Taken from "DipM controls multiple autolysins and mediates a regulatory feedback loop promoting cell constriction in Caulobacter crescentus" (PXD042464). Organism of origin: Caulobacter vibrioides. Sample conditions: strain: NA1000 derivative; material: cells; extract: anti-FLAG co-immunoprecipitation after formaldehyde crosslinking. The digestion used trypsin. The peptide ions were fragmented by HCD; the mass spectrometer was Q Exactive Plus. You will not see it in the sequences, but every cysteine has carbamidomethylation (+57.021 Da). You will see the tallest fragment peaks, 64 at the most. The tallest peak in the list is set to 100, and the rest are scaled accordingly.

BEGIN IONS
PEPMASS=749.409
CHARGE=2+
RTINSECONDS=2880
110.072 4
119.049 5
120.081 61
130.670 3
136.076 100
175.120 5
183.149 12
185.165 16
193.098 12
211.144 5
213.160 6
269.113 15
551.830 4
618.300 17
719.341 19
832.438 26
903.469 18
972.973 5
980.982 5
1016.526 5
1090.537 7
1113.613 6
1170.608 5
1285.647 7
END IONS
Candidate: LVDGPLALTPCVSR
Match probability: 0.99
Runners-up: none close
Molecular formula: C65H112N18O20S
Calculated monoisotopic mass: 1496.8021 Da
Share of listed intensity explained: 34%
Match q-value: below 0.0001
Protein: Rrf2 family protein (CCNA_02708, A0A0H3CAI9)
Residues: 79-92
Taxon: Caulobacter vibrioides
Precursor neutral mass: 1496.803 Da
Order taken from the database: L1-V2, P5-L6, P10-S13
Fragment annotation: 175.120 [y1] | 618.300 [y5] | 719.341 [y6] | 832.438 [y7] | 903.469 [y8] | 1113.613 [y10] | 1170.608 [y11] | 1285.647 [y12] | 213.160 [b2] | 185.165 [a2]